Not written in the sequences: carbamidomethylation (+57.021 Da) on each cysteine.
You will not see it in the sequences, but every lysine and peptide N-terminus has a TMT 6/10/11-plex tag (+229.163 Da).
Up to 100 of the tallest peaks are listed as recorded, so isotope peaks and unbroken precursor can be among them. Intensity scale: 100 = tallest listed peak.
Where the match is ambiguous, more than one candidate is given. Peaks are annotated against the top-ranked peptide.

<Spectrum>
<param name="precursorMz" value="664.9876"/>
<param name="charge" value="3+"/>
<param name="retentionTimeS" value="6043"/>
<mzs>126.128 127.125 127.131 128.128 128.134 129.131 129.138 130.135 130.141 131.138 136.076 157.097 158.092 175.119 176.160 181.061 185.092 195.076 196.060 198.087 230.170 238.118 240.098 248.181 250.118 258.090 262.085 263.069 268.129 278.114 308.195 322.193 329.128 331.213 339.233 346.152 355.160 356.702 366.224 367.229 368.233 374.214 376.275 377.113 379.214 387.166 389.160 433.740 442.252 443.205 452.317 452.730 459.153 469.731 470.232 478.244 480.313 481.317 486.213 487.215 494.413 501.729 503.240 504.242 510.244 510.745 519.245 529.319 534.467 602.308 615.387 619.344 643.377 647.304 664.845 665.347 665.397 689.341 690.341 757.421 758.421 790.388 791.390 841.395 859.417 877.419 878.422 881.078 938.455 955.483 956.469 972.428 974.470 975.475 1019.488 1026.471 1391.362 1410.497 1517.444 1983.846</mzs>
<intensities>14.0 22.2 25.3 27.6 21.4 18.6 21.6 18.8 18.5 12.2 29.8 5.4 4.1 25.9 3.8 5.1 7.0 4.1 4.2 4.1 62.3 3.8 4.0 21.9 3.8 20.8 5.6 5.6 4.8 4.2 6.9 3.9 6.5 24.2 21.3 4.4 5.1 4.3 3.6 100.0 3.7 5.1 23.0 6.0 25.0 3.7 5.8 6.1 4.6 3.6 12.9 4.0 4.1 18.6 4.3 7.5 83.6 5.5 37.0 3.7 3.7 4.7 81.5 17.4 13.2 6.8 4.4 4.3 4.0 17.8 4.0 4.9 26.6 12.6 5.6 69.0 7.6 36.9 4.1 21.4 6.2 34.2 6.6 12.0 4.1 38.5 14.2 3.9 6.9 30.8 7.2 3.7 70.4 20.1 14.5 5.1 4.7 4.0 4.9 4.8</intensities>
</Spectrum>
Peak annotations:
ion	m/z
y1 +R	175.119
y4 +PCA	503.240
y5 +V	602.308
y6 +S	689.341
y7 +T	790.388
y8 +S	877.419
y9 +P	974.470
b1 +H	367.229
b2 +I	480.313
b3 +Y	643.377
b3²⁺	322.193
b4 +N	757.421
b4²⁺	379.214
b5²⁺ +M(ox)	452.730
b6 +D	1019.488
b6²⁺	510.244
y1-NH3	158.092
y3-NH3	389.160
y4-NH3	486.213
y8-H2O	859.417
y9-H2O	956.469
b6-CH4SO	955.483
b6-NH3²⁺	501.729
a1	339.233
a2	452.317
a3	615.387
internal PS-CO	157.097
internal PS	185.092
internal YN-CO	250.118
internal PC	258.090
internal NM(ox)	262.085
internal M(ox)D	263.069
internal YN	278.114
internal PCA	329.128
internal NM(ox)D	377.113
imm. Y	136.076
tag ion	230.170
reporter	126.128
reporter	127.125
reporter	127.131
reporter	128.128
reporter	128.134
reporter	129.131
reporter	129.138
reporter	130.135
reporter	130.141
reporter	131.138
b1 iso1	368.233
b2 iso1	481.317
y4-NH3 iso1	487.215
y4 iso1	504.242
b6²⁺ iso1	510.745
y6 iso1	690.341
b4 iso1	758.421
y7 iso1	791.390
y8 iso1	878.422
y9 iso1	975.475
Interpretation: HIYNM(ox)DPSTSVPCAR
Estimated confidence: 99%
Next best: n/a
Calculated mass: 1991.9396 Da; Explained intensity: 77%; Bonds covered: 12 of 14; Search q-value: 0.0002; Protein match: Laminin subunit alpha-4 (LAMA4, Q16363); Residues: 1023-1037; Neutral mass: 1991.941 Da

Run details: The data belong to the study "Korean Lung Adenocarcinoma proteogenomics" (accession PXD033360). The sample comes from Homo sapiens. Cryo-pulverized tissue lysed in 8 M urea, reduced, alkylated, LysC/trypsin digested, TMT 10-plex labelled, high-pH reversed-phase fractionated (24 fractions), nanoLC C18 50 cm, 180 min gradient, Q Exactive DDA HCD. Recorded for this sample: material: lung tissue; clinical group: never-smoker lung adenocarcinoma without EGFR or ALK alteration; extract: tryptic peptides, high-pH reversed-phase fraction, global proteome; fraction: 10. Digestion protease: trypsin. MS2 spectra: HCD, acquired on Q Exactive.